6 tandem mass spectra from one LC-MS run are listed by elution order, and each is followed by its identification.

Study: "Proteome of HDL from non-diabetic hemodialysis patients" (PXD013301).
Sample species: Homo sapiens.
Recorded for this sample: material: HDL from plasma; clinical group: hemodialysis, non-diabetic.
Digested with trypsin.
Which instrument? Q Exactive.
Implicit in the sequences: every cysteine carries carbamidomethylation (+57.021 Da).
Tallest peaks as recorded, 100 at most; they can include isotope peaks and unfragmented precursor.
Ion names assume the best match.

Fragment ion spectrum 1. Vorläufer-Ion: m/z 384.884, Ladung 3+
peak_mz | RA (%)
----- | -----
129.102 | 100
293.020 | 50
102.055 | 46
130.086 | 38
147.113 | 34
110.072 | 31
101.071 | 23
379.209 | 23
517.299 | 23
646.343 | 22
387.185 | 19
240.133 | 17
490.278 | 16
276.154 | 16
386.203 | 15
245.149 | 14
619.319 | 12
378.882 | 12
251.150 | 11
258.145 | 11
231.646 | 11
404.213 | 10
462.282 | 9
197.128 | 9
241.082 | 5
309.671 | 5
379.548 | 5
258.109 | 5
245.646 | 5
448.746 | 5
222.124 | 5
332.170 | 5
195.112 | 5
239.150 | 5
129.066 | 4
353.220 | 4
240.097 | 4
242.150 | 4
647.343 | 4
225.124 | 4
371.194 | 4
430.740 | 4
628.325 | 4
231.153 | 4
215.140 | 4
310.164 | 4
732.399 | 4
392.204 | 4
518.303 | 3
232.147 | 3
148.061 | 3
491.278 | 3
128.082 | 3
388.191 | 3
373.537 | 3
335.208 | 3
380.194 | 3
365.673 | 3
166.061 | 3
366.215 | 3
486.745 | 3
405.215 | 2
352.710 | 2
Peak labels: y1 +K = 147.113 | y2 +E = 276.154 | y3 +Q = 404.213 | y4 +L = 517.299 | y5 +E = 646.343 | y6²⁺ +H = 392.204 | y7²⁺ +L = 448.746 | y1-H2O = 129.102 | y1-NH3 = 130.086 | y2-H2O = 258.145 | y3-H2O = 386.203 | y3-NH3 = 387.185 | y5-H2O = 628.325 | b2-H2O = 239.150 | b2-NH3 = 240.133 | b3-NH3 = 353.220 | b4-NH3 = 490.278 | b4-H2O²⁺ = 245.149 | b4-NH3²⁺ = 245.646 | b5-NH3 = 619.319 | b5-H2O²⁺ = 309.671 | b5-NH3²⁺ = 310.164 | b6-NH3 = 732.399 | b6-H2O²⁺ = 366.215 | b7-NH3²⁺ = 430.740 | a1 = 101.071 | prec-H2O³⁺ = 378.882 | prec-NH3³⁺ = 379.209 | int. QE-H2O = 240.097 | int. LQ = 242.150 | int. LH = 251.150 | int. QE = 258.109 | int. ELQ = 371.194 | int. LHE = 380.194 | immonium E = 102.055 | immonium H = 110.072 | y3-NH3 iso1 = 388.191 | y3 iso1 = 405.215 | b4-NH3 iso1 = 491.278 | y4 iso1 = 518.303 | y5 iso1 = 647.343
Potential peptides:
* QKLHELQEK (0.99)
Elemental formula: C50H85N15O16

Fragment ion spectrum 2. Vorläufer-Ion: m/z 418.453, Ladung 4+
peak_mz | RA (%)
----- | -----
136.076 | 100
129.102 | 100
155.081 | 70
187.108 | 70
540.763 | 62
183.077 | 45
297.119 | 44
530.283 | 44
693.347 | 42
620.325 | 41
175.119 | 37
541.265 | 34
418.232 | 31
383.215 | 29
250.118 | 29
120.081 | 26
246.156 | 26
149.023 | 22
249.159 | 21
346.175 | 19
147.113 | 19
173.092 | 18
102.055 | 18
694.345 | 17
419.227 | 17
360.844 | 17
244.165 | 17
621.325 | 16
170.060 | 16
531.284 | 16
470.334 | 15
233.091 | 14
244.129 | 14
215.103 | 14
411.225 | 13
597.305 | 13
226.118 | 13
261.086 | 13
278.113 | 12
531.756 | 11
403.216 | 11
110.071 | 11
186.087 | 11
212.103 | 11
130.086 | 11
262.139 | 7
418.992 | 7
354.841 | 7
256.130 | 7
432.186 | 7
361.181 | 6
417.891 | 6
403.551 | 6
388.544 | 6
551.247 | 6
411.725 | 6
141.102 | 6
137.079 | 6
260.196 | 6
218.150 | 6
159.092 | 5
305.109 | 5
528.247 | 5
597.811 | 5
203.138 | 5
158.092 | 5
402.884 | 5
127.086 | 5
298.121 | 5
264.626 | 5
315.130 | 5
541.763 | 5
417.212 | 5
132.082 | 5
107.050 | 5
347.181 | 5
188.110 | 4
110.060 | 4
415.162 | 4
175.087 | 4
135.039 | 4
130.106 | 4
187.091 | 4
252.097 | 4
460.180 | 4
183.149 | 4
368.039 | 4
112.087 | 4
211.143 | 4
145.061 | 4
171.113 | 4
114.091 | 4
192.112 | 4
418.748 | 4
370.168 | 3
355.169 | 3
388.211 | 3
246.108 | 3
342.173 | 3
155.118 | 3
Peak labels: y1 +R = 175.119 | y2 +A = 246.156 | y3 +H = 383.215 | y3²⁺ = 192.112 | y4 +F = 530.283 | y5 +Y = 693.347 | y6²⁺ +K = 411.225 | y9²⁺ +GSD = 540.763 | y9³⁺ = 360.844 | y10²⁺ +I = 597.305 | b3 +EAN = 315.130 | y1-NH3 = 158.092 | y9-H2O²⁺ = 531.756 | b2-H2O = 183.077 | b3-H2O = 297.119 | b4-H2O = 460.180 | a1 = 102.055 | a2 = 173.092 | int. GS = 145.061 | int. IG = 171.113 | int. AN = 186.087 | int. DK = 244.129 | int. NY-CO = 250.118 | int. NY = 278.113 | immonium H = 110.071 | immonium R-NH3 = 112.087 | immonium F = 120.081 | immonium Y = 136.076 | immonium Y iso1 = 137.079 | b3-H2O iso1 = 298.121 | y9³⁺ iso1 = 361.181 | y6²⁺ iso1 = 411.725 | y4 iso1 = 531.284 | y9²⁺ iso1 = 541.265 | y9²⁺ iso2 = 541.763 | y10²⁺ iso1 = 597.811 | y5 iso1 = 694.345
Potential peptides:
* EANYIGSDKYFHAR (0.99)
Elemental formula: C75H107N21O23

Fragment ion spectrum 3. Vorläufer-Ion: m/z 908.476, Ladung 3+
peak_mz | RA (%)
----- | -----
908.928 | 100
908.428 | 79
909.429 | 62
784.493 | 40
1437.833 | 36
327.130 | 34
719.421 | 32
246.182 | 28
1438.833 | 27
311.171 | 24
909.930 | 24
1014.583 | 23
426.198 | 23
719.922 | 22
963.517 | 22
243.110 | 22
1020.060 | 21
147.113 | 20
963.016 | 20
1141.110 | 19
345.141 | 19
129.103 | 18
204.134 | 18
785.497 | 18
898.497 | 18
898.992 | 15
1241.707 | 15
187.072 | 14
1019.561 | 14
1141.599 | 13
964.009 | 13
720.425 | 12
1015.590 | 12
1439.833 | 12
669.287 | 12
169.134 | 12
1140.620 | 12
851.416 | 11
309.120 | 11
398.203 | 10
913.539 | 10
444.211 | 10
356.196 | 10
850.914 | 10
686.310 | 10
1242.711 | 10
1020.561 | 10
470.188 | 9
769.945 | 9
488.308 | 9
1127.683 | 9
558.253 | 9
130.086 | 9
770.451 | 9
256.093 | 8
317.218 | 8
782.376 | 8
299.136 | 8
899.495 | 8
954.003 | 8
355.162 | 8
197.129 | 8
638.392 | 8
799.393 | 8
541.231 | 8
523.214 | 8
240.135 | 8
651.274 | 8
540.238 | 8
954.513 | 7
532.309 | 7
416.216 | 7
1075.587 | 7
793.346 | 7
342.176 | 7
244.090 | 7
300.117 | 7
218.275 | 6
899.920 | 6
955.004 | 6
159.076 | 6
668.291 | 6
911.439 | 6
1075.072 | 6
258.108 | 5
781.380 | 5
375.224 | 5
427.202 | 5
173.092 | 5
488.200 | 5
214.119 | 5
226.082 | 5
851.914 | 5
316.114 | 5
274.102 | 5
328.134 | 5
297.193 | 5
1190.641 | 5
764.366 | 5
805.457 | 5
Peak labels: y1 +K = 147.113 | y2 +V = 246.182 | y3 +E = 375.224 | y4 +L = 488.308 | y7 +PAK = 784.493 | y8 +E = 913.539 | y9 +T = 1014.583 | y11 +NL = 1241.707 | y13 +PV = 1437.833 | y13²⁺ = 719.421 | y14²⁺ +T = 769.945 | y15²⁺ +A = 805.457 | y17²⁺ +GE = 898.497 | y18²⁺ +E = 963.016 | y19²⁺ +I = 1019.561 | b2 +AD = 187.072 | b3 +G = 244.090 | b4 +T = 345.141 | b5 +V = 444.211 | b6 +N = 558.253 | b7 +Q = 686.310 | b8 +I = 799.393 | y1-H2O = 129.103 | y1-NH3 = 130.086 | y18-H2O²⁺ = 954.003 | y20-NH3²⁺ = 1075.072 | b3-H2O = 226.082 | b4-H2O = 327.130 | b5-H2O = 426.198 | b6-H2O = 540.238 | b6-NH3 = 541.231 | b7-NH3 = 669.287 | b8-H2O = 781.380 | b8-NH3 = 782.376 | a2 = 159.076 | a5 = 416.216 | int. PV-CO = 169.134 | int. AT = 173.092 | int. PV = 197.129 | int. VN = 214.119 | int. NQ = 243.110 | int. DGT-H2O = 256.093 | int. GEA = 258.108 | int. DGT = 274.102 | int. PAK = 297.193 | int. PVN = 311.171 | int. EGE = 316.114 | int. VNQ = 342.176 | int. NQI = 356.196 | int. PAKLEV = 638.392 | b4-H2O iso1 = 328.134 | b5-H2O iso1 = 427.202 | y13²⁺ iso1 = 719.922 | y13²⁺ iso2 = 720.425 | y14²⁺ iso1 = 770.451 | y7 iso1 = 785.497 | y17²⁺ iso1 = 898.992 | y17²⁺ iso2 = 899.495 | y18-H2O²⁺ iso1 = 954.513 | y18²⁺ iso1 = 963.517 | y9 iso1 = 1015.590 | y19²⁺ iso1 = 1020.060 | y19²⁺ iso2 = 1020.561 | y11 iso1 = 1242.711 | y13 iso1 = 1438.833 | y13 iso2 = 1439.833
Potential peptides:
* ADGTVNQIEGEATPVNLTEPAKLEVK (0.99)
Elemental formula: C117H195N31O43

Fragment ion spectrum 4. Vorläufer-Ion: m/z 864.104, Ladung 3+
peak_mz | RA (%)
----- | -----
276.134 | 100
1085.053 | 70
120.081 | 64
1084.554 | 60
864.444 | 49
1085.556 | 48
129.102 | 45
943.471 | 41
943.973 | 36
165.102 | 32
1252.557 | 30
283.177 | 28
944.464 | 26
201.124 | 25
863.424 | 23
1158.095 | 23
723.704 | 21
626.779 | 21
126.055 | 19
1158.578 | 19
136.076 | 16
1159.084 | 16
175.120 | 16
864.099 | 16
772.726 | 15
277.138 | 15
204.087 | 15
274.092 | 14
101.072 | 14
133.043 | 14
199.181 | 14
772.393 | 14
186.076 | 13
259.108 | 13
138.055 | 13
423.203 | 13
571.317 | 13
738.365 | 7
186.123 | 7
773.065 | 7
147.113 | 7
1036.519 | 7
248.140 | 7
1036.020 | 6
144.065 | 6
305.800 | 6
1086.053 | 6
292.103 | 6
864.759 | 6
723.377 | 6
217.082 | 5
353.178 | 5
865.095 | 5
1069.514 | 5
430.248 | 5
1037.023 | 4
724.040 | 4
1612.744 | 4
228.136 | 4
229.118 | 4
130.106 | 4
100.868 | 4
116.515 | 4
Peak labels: y1 +R = 175.120 | y8 = 1069.514 | y15²⁺ = 943.471 | y17²⁺ +GK = 1036.020 | y18²⁺ +P = 1084.554 | y19²⁺ +F = 1158.095 | y19³⁺ = 772.393 | b2 +FQ = 276.134 | b3 +F = 423.203 | b2-NH3 = 259.108 | a2 = 248.140 | prec³⁺ = 864.099 | int. GK = 186.123 | int. PGK = 283.177 | int. FPGK = 430.248 | immonium Q = 101.072 | immonium F = 120.081 | immonium C(cam) = 133.043 | immonium Y = 136.076 | b2 iso1 = 277.138 | y19³⁺ iso1 = 772.726 | y19³⁺ iso2 = 773.065 | y15²⁺ iso1 = 943.973 | y17²⁺ iso1 = 1036.519 | y17²⁺ iso2 = 1037.023 | y18²⁺ iso1 = 1085.053 | y18²⁺ iso2 = 1085.556 | y18²⁺ iso3 = 1086.053
Potential peptides:
* FQFPGKPGIYTREELCTMFIR (0.90)
Elemental formula: C119H180N30O31S2

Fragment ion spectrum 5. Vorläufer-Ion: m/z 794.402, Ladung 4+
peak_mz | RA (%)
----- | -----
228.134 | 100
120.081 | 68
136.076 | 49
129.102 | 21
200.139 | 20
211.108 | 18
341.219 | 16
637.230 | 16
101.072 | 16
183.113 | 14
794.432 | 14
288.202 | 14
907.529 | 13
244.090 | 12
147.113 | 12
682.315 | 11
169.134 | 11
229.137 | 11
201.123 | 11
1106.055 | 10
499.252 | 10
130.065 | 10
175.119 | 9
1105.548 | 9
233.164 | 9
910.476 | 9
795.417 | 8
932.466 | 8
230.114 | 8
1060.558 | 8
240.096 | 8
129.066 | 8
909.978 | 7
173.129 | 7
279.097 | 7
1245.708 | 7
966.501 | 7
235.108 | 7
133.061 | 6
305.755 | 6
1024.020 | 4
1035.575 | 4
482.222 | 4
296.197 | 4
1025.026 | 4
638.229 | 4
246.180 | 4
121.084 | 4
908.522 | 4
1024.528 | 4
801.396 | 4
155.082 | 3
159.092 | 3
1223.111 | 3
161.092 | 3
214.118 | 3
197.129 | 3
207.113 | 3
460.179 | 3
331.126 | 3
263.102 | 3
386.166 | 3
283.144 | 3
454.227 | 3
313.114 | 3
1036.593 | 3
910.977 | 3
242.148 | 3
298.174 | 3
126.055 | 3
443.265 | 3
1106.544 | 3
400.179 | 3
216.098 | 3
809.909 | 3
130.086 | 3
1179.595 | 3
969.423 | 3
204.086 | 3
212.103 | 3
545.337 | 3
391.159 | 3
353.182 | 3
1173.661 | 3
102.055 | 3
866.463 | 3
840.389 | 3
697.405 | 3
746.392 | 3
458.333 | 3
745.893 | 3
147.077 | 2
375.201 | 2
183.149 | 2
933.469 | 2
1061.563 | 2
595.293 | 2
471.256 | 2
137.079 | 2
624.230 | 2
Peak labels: y1 +R = 175.119 | y2 +L = 288.202 | y4 +KE = 545.337 | y7 +EEE = 932.466 | y8 +K = 1060.558 | y9 +I = 1173.661 | y12²⁺ +TSE = 745.893 | y13²⁺ +Q = 809.909 | y14²⁺ +L = 866.463 | y15²⁺ +S = 909.978 | y16²⁺ +L = 966.501 | y17²⁺ +D = 1024.020 | y18²⁺ +Y = 1105.548 | b2 +LN = 228.134 | b3 +I = 341.219 | y13-NH3²⁺ = 801.396 | b2-NH3 = 211.108 | b4-NH3 = 471.256 | a2 = 200.139 | int. LS-CO = 173.129 | int. LS-H2O = 183.113 | int. LS = 201.123 | int. SF-CO = 207.113 | int. QT-H2O = 212.103 | int. QS = 216.098 | int. QT = 230.114 | int. SF = 235.108 | int. LQ = 242.148 | int. FD = 263.102 | int. YD = 279.097 | int. DQS-H2O = 313.114 | int. DQS = 331.126 | int. NIF = 375.201 | int. FDQ = 391.159 | immonium Q = 101.072 | immonium E = 102.055 | immonium F = 120.081 | immonium Y = 136.076 | immonium F iso1 = 121.084 | immonium Y iso1 = 137.079 | b2 iso1 = 229.137 | y12²⁺ iso1 = 746.392 | y15²⁺ iso1 = 910.476 | y15²⁺ iso2 = 910.977 | y7 iso1 = 933.469 | y17²⁺ iso1 = 1024.528 | y17²⁺ iso2 = 1025.026 | y8 iso1 = 1061.563 | y18²⁺ iso1 = 1106.055
Potential peptides:
* LNIFDQSFYDLSLQTSEIKEEEKELR (0.99)
Elemental formula: C141H220N34O49

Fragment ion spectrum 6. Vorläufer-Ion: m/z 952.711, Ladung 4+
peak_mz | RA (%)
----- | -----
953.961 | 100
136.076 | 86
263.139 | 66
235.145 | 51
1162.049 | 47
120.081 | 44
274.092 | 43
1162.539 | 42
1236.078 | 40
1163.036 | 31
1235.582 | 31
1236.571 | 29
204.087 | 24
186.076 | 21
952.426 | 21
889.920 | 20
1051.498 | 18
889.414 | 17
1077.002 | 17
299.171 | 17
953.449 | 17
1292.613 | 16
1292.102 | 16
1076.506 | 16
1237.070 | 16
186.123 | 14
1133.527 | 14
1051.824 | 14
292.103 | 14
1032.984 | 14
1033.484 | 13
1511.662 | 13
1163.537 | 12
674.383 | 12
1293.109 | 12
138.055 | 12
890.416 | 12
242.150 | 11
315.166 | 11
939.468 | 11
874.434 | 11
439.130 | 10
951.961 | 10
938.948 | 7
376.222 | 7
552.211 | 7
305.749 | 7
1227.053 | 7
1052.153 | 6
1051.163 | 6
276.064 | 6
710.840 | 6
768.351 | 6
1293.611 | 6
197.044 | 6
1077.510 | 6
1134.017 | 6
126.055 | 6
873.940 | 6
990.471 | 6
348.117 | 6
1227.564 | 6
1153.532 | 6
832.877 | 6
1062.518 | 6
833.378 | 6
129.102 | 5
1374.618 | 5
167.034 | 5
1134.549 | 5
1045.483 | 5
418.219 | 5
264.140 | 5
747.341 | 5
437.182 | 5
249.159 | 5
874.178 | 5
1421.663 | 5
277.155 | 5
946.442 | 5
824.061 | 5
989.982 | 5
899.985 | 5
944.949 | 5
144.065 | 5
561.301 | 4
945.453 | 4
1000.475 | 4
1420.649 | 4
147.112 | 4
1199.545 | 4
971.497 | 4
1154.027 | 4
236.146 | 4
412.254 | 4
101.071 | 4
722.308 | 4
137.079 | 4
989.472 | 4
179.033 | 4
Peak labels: y3 +WGR = 418.219 | y6 +AEE = 747.341 | y12 = 1420.649 | y12²⁺ = 710.840 | y13²⁺ +D = 768.351 | y14²⁺ +E = 832.877 | y15²⁺ +L = 889.414 | y16²⁺ +V = 938.948 | y17²⁺ +T = 989.472 | y18²⁺ +S = 1032.984 | y19²⁺ +S = 1076.506 | y20²⁺ +N = 1133.527 | y21²⁺ +G = 1162.049 | y22²⁺ +F = 1235.582 | y22³⁺ = 824.061 | y23²⁺ +L = 1292.102 | y27³⁺ = 1045.483 | b2 +VY = 263.139 | b3 +L = 376.222 | b5 +QG = 561.301 | b6 +L = 674.383 | b9 +IDC = 1062.518 | y21-NH3²⁺ = 1153.532 | y22-NH3²⁺ = 1227.053 | a2 = 235.145 | int. LQ = 242.150 | int. YL-CO = 249.159 | int. DC = 276.064 | int. YL = 277.155 | int. LQG = 299.171 | int. LQGL = 412.254 | int. CYL = 437.182 | int. DCY = 439.130 | int. IDCY = 552.211 | immonium Q = 101.071 | immonium F = 120.081 | immonium Y = 136.076 | immonium Y iso1 = 137.079 | a2 iso1 = 236.146 | b2 iso1 = 264.140 | y14²⁺ iso1 = 833.378 | y15²⁺ iso1 = 889.920 | y15²⁺ iso2 = 890.416 | y17²⁺ iso1 = 989.982 | y18²⁺ iso1 = 1033.484 | y19²⁺ iso1 = 1077.002 | y19²⁺ iso2 = 1077.510 | y21-NH3²⁺ iso1 = 1154.027 | y22-NH3²⁺ iso1 = 1227.564 | y22²⁺ iso1 = 1236.078 | y22²⁺ iso2 = 1236.571 | y22²⁺ iso3 = 1237.070 | y23²⁺ iso1 = 1292.613 | y23²⁺ iso2 = 1293.109 | y23²⁺ iso3 = 1293.611 | y12 iso1 = 1421.663
Potential peptides:
* VYLQGLIDCYLFGNSSTVLEDSKSNEKAEEWGR (0.99)
Elemental formula: C167H255N43O57S